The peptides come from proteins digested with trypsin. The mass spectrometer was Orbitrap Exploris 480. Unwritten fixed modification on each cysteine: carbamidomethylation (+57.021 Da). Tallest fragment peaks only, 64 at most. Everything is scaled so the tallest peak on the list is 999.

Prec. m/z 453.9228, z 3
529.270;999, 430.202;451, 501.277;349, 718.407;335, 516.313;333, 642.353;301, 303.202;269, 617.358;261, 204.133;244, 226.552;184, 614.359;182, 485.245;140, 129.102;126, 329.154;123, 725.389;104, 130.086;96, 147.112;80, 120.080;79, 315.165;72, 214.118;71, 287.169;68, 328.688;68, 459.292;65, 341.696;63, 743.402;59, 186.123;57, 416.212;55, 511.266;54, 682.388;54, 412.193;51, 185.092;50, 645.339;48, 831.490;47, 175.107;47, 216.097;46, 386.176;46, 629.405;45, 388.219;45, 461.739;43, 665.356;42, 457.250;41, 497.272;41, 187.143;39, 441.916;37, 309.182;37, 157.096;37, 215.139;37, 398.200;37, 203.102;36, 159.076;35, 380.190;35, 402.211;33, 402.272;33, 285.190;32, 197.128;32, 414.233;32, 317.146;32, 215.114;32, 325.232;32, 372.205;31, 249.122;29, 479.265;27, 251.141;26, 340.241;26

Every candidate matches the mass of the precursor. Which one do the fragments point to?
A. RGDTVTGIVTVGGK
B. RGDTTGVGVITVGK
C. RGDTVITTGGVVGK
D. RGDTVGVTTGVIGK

C fits best.

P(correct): 99%
Peak identities:
147.11  y1
204.13  y2
303.20  y3
402.27  y4
459.29  y5
516.31  y6
617.36  y7
309.18  y7++
718.41  y8
831.49  y9
329.15  b3
430.20  b4
529.27  b5
642.35  b6
743.40  b7
372.21  b7++
129.10  y1-H2O
130.09  y1-NH3
186.12  y2-H2O
285.19  y3-H2O
412.19  b4-H2O
511.27  b5-H2O
725.39  b7-H2O
402.21  a4
501.28  a5
614.36  a6
157.10  GV internal
159.08  TG internal
175.11  TT-CO internal
185.09  TT-H2O internal
187.14  IT-CO internal
197.13  IT-H2O internal
203.10  TT internal
214.12  GGV internal
215.14  IT internal
216.10  TGG internal
315.17  TGGV internal
317.15  TTGG internal